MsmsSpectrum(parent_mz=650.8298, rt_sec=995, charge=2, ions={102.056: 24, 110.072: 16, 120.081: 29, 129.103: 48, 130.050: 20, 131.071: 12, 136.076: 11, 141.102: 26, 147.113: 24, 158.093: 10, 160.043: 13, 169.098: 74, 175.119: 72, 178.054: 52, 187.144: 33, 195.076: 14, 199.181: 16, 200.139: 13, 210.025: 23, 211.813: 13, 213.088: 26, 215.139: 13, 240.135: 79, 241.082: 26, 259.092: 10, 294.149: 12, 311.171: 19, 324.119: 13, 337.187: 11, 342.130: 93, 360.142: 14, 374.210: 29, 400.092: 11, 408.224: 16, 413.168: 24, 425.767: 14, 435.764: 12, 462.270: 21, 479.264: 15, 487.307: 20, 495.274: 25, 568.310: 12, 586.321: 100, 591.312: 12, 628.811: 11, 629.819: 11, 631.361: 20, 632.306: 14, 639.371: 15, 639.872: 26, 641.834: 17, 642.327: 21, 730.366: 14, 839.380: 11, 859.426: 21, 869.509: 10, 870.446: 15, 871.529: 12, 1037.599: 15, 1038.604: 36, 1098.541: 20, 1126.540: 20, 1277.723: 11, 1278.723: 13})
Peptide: [Gln->pyro-Glu]-QAEIERETSVR (very strong)
Calculated mass: 1299.6419 Da
Error: +2.4 ppm
Share of listed intensity explained: 17%
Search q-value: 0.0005
Source protein: LIM domain only protein 7 (LMO7, Q8WWI1)
Residues: 1380-1390
Order taken from the database: Q1-E3, I4-E5, T8-V10
Fragment annotation: y1 +R (175.119); y4 +TSV (462.270); y5 +E (591.312); y6²⁺ +R (374.210); y8²⁺ +IE (495.274); b10 (1126.540); y1-NH3 (158.093); y7-NH3 (859.426); a10 (1098.541); immonium E (102.056)

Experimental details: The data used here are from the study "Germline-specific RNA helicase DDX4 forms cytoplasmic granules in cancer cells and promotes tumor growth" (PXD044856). In terms of species, the sample is from Homo sapiens. Experimental condition: treatment: anti-DDX4 immunoprecipitation; extract: immunoprecipitate. Cleavage enzyme: trypsin. Acquired on LTQ Orbitrap Elite with HCD.